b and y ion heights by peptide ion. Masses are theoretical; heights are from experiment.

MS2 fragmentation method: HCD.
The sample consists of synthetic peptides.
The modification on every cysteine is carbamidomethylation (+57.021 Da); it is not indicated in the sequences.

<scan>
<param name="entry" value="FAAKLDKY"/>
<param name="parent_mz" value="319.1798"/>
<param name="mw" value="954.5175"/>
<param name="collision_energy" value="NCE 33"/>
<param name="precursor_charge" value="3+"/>
<mz_array>182.0812 219.1128 310.1761 333.6947 369.2133 404.7318 425.2031 538.2871 666.3821 737.4192</mz_array>
<intensity_array>719 150 999 330 190 170 619 719 410 130</intensity_array>
<label>"y1" "b2" "y2" "y5²⁺" "y6²⁺" "y7²⁺" "y3" "y4" "y5" "y6"</label>
</scan>

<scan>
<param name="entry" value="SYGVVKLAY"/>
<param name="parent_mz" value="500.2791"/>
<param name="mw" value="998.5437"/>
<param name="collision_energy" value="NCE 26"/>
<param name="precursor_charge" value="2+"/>
<mz_array>182.0812 251.1026 253.1183 308.1241 366.2024 407.1925 456.7631 494.2973 506.2609 593.3657 634.3559 692.4341 747.4399 749.4556 818.4771</mz_array>
<intensity_array>220 390 60 240 20 90 60 140 30 410 10 90 60 999 140</intensity_array>
<label>"y1" "b2" "y2" "b3" "y3" "b4" "y8²⁺" "y4" "b5" "y5" "b6" "y6" "b7" "y7" "b8"</label>
</scan>

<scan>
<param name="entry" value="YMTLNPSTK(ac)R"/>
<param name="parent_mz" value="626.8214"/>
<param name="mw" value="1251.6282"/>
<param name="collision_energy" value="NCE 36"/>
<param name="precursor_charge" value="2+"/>
<mz_array>175.1190 295.1111 315.6821 345.2245 372.7036 396.1588 429.2456 446.2722 533.3042 630.3569 744.3999 857.4839 958.5316 1089.5721</mz_array>
<intensity_array>120 210 80 30 10 130 10 40 70 999 509 220 430 50</intensity_array>
<label>"y1" "b2" "y5²⁺" "y2" "y6²⁺" "b3" "y7²⁺" "y3" "y4" "y5" "y6" "y7" "y8" "y9"</label>
</scan>